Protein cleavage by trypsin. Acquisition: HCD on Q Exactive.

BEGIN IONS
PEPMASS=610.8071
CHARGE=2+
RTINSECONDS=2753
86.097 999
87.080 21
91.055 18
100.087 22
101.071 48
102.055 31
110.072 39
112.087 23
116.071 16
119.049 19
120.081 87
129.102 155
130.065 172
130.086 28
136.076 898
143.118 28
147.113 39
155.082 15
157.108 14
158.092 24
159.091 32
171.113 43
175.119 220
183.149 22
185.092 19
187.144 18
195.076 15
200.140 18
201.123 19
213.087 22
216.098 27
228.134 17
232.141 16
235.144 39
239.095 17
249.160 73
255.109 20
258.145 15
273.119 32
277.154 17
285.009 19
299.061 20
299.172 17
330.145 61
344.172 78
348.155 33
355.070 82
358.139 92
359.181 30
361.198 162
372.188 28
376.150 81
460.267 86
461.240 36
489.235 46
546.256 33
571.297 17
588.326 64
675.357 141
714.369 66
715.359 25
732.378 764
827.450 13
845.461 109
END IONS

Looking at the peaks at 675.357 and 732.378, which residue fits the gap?
The spacing of 57.021 matches glycine (G), whose residue mass is 57.021.

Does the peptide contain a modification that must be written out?
Yes, the peptide carries cyclisation to pyroglutamate on the N-terminus.

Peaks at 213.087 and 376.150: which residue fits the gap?
A residue mass of 163.063, that of tyrosine (Y), matches the observed gap of 163.063.

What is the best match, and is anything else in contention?
- (-17.03)-QTYLGSQVWR (confidence 0.99)

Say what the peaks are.
86.10 Imm-L/I; 136.08 Imm-Y; 732.38 y6; 175.12 y1; 361.20 y2; 675.36 y5; 845.46 y7; 358.14 b3-H2O; 460.27 y3; 376.15 b3; 344.17 y2-NH3; 249.16 YL-CO internal; 714.37 y6-H2O; 588.33 y4; 101.07 Imm-Q; 489.24 b4; 171.11 LG internal; 461.24 a4; 348.16 a3; 546.26 b5; 159.09 Imm-W; 273.12 GSQ internal; 143.12 LG-CO internal; 372.19 GSQV internal; 216.10 SQ internal; 715.36 y6-NH3; 158.09 y1-NH3; 112.09 Imm-R-NH3; 213.09 b2; 255.11 GSQ-H2O internal; 185.09 a2; 200.14 QV-CO internal; 571.30 y4-NH3; 277.15 YL internal; 228.13 QV internal; 195.08 b2-H2O; 258.15 LGS internal; 157.11 y1-H2O; 827.45 y7-H2O

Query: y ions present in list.
y1, y2, y3, y4, y5, y6 and y7.